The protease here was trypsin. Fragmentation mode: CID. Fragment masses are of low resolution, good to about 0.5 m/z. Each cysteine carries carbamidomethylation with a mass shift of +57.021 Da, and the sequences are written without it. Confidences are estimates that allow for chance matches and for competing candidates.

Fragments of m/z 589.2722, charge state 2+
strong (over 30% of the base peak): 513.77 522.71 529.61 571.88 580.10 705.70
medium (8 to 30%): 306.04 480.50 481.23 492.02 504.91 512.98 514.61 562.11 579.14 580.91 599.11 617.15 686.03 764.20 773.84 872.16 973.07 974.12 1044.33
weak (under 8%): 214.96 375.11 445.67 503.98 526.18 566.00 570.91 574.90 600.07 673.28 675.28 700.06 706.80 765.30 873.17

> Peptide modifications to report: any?
No modification to report.

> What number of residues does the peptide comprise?
It contains 10 residues.

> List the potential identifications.
EIVEQSWTAD, 99%

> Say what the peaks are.
214.96 a2; 306.04 y3; 492.02 y4; 579.14 y5; 580.10 prec-H2O++; 599.11 b5; 600.07 b5 M+1; 686.03 b6; 872.16 b7; 873.17 b7 M+1; 973.07 b8; 974.12 b8 M+1; 1044.33 b9